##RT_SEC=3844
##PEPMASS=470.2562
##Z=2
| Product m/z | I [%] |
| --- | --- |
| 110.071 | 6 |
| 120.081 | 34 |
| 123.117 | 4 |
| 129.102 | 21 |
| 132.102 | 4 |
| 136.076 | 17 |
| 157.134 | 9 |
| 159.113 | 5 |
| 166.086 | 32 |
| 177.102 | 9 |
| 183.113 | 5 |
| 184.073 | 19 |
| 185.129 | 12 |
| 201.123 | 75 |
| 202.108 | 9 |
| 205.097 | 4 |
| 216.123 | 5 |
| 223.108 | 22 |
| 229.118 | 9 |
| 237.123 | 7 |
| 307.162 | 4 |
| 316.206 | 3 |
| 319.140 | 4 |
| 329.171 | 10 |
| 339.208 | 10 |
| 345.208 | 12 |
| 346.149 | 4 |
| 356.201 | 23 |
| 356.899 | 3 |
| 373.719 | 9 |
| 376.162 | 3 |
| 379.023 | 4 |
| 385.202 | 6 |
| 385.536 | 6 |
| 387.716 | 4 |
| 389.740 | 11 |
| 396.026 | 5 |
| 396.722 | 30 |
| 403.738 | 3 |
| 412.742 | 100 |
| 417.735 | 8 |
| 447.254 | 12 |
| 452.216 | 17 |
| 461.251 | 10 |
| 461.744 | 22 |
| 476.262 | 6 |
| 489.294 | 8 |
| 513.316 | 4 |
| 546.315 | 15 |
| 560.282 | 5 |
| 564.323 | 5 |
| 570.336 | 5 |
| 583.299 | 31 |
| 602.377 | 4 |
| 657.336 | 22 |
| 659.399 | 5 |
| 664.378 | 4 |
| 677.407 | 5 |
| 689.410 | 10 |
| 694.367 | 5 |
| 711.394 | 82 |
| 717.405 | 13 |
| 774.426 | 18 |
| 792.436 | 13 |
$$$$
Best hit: DLKRGFGF
Reliability: 99%
Mods: none
Chemical formula: C44H66N12O11
Calculated monoisotopic mass: 938.4974 Da
Bond coverage: 7 of 7
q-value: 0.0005
Protein match: Serine/arginine-rich splicing factor 5 (SRSF5, Q13243)
Protein positions: 34-41
Taxon: Homo sapiens
Order not fixed by the main ion series: none
Fragment matches:
120.081,immonium F
166.086,y1+
201.123,a2+
205.097,y2-H2O+
223.108,y2+
229.118,b2+
356.201,y6++
387.716,b7++
412.742,y7++
461.251,prec-H2O++
461.744,prec-NH3++
489.294,int KRGF
513.316,b4+
570.336,b5+
583.299,y5+
689.410,a6+
694.367,y6-NH3+
711.394,y6+
717.405,b6+
774.426,b7+

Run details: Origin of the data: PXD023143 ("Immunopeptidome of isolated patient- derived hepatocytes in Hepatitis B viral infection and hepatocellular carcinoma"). In terms of species, the sample is from Homo sapiens. Sample details: extract: HLA-I bound peptides (immunoprecipitation). A protease was not used on the sample before the peptides were measured. MS instrument: Orbitrap Fusion Lumos | fragmentation: HCD.